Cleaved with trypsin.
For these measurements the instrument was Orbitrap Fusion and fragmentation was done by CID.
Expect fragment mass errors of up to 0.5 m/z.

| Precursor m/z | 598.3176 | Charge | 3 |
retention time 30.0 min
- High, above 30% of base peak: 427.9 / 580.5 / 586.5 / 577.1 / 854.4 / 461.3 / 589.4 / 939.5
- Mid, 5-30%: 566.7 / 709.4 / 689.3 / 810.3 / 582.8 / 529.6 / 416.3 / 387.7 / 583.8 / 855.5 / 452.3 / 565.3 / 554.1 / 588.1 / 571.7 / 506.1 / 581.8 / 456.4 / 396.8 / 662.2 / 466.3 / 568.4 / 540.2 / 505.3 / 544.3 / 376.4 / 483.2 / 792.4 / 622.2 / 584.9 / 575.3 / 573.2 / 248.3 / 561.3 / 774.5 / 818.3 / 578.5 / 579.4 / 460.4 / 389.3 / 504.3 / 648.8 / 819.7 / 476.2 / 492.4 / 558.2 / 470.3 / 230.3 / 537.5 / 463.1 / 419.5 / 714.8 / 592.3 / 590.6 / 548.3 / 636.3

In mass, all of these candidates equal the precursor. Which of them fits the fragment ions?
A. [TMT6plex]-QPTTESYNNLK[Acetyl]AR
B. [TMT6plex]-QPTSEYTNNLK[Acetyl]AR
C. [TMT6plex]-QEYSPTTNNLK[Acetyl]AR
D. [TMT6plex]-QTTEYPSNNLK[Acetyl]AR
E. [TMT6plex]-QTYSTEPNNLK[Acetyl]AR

E, that is, [TMT6plex]-QTYSTEPNNLK[Acetyl]AR.

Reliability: almost certain
Peak labels:
| m/z | ion |
|---|---|
| 416.3 | y_3 |
| 529.6 | y_4 |
| 854.4 | y_7 |
| 427.9 | y_7^2 |
| 492.4 | y_8^2 |
| 586.5 | y_10^2 |
| 622.2 | b_3 |
| 709.4 | b_4 |
| 939.5 | b_6 |
| 470.3 | b_6^2 |
| 689.3 | b_10^2 |
| 774.5 | b_11^2 |
| 792.4 | b_5-18 |
| 461.3 | b_6-18^2 |
| 810.3 | b_5 or b_12^2 |
| 855.5 | y_7+i |